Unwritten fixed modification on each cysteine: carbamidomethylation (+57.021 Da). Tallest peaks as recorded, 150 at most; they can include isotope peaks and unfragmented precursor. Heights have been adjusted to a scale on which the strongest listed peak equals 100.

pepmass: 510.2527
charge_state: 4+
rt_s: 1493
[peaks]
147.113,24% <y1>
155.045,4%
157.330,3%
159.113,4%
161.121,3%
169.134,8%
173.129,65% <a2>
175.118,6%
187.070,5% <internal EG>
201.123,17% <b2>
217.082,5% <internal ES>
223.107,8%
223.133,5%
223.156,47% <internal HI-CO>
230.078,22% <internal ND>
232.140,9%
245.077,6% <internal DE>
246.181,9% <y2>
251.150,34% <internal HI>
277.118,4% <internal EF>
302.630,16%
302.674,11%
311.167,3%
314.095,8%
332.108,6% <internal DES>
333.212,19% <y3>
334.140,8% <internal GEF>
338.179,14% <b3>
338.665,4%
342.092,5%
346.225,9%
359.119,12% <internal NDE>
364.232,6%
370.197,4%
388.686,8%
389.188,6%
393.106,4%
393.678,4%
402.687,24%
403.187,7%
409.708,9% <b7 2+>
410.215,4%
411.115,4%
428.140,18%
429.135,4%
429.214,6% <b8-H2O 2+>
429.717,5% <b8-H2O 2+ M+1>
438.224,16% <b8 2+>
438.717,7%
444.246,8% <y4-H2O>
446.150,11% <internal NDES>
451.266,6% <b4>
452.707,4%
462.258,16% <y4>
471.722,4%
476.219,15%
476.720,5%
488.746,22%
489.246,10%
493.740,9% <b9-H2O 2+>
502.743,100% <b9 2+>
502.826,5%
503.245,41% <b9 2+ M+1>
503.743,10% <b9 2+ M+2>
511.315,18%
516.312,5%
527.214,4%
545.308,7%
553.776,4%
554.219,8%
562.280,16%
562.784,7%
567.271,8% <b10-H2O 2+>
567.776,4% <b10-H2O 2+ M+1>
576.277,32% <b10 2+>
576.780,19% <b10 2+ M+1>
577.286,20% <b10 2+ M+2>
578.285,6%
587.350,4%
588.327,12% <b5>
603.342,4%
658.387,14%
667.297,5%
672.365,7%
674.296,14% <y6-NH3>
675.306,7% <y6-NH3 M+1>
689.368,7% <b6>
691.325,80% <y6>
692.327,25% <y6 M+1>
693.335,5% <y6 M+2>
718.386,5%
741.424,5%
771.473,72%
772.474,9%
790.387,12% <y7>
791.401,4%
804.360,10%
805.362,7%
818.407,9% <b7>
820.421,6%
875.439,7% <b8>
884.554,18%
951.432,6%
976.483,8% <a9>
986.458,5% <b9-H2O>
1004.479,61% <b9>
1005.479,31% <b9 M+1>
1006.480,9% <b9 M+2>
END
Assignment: TVHIHTEGEFPVNDESVK 99%
Modifications: none; Cleavages seen: 15 of 17; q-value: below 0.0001; Organism: Echinococcus multilocularis

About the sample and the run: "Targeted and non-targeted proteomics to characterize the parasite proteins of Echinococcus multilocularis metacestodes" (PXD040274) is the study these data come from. Sample origin: Echinococcus multilocularis. Sample details: material: metacestode vesicle tissue; method: nanoLC C18, Q Exactive, data-dependent label-free. Enzymatic digestion was performed using trypsin. Fragmentation = HCD.